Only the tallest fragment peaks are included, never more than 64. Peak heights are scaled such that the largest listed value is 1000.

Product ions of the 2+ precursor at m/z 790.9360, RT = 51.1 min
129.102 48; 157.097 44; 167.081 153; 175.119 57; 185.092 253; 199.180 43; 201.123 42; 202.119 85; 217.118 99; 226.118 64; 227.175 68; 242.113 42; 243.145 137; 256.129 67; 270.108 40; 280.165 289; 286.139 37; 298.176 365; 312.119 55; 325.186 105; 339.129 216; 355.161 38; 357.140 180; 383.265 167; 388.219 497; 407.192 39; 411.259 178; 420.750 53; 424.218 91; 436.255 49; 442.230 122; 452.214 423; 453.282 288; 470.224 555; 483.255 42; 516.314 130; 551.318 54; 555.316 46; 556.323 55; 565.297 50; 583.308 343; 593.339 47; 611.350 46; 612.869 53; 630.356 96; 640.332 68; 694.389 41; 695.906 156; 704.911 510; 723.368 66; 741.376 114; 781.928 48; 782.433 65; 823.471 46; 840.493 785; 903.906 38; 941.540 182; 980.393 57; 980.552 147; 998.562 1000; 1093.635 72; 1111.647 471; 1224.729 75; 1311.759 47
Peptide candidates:
1. GDPSLIGTPLNKPGSK | 0.99
Mods: none; Molecular formula: C69H117N19O23; Mass error: +0.3 ppm; Bond coverage: 10 of 15; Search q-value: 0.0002
Peak labels: y1-H2O = 129.102; internal-PS-CO = 157.097; internal-PS-H2O = 167.081; internal-PS = 185.092; internal-LI-CO = 199.180; internal-SL = 201.123; y2-NH3 = 217.118; internal-LI = 227.175; a3 = 242.113; internal-NK = 243.145; internal-GTP = 256.129; b3 = 270.108; internal-PSL-H2O = 280.165; internal-PSL = 298.176; internal-PLN = 325.186; b4-H2O = 339.129; b4 = 357.140; y4 = 388.219; internal-PSLI = 411.259; y8^2 = 420.750; a5 = 442.230; b5-H2O = 452.214; internal-PLNK = 453.282; b5 = 470.224; y5 = 516.314; a6 = 555.316; y11^2 = 556.323; b6-H2O = 565.297; b6 = 583.308; y12^2 = 612.869; y6 = 630.356; b7 = 640.332; y14-H2O^2 = 695.906; y14^2 = 704.911; b8-H2O = 723.368; b8 = 741.376; precursor-H2O^2 = 781.928; precursor-H2O^2 13C = 782.433; y8-NH3 = 823.471; y8 = 840.493; y9 = 941.540; y10-H2O = 980.552; y10 = 998.562; y11-H2O = 1093.635; y11 = 1111.647; y12 = 1224.729; y13 = 1311.759

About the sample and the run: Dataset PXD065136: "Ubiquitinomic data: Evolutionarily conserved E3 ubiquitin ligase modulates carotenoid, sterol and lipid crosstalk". Source organism: Phaffia rhodozyma. Experimental condition: strain: CBS 6938; material: cells; time: 12 h culture; extract: K-ε-GG ubiquitin remnant peptide enrichment. The proteins had been digested by trypsin. Fragment spectra were generated by HCD and measured on Q Exactive HF-X.